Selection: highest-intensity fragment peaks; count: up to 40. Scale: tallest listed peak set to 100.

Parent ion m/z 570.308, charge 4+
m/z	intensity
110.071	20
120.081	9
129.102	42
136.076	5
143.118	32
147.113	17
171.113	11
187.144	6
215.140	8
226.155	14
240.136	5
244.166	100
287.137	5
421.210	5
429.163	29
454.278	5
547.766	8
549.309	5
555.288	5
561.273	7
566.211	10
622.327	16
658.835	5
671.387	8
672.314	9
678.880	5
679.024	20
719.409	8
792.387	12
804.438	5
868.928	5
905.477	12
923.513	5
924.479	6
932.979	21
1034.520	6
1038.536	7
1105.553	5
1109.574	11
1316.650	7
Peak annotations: 147.113 y1, 244.166 y2, 672.314 y6, 171.113 b2, 719.409 b6, 678.880 b12++, 679.024 b18+++, 129.102 y1-H2O, 226.155 y2-H2O, 143.118 a2, 421.210 int EKY, 429.163 int PESD, 110.071 H immonium, 136.076 Y immonium
First choice: AVKEKYPNAELLIHPESDPK
Est. probability: 0.90
Chemical formula: C103H164N26O32; Calculated monoisotopic mass: 2277.2005 Da; Matched intensity: 61%; Backbone bonds with an ion: 6 of 19; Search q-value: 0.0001; Protein: Quinolinate synthase (nadA, Q6LXV4); Organism: Methanococcus maripaludis; Precursor neutral mass: 2277.203 Da
Another precursor seems to contribute: ITTNAVADGGANAVLGHK (3+, m/z 570.30): 215.140 b2, 454.278 y4, 923.513 y10, 1038.536 y11, 1109.574 y12

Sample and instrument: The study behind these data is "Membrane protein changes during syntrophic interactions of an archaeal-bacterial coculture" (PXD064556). Species listed for the study: Nitratidesulfovibrio vulgaris str. Hildenborough and Methanococcus maripaludis S2. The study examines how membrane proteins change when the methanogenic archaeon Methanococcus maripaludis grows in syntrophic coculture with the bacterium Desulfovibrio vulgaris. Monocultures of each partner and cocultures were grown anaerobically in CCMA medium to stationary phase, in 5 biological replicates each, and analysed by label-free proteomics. Experimental condition: treatment: monoculture; material: whole cells; medium: CCMA medium, anaerobic, 37 °C; time: stationary phase. The digestion used trypsin. Instrument: Orbitrap Exploris 480, HCD.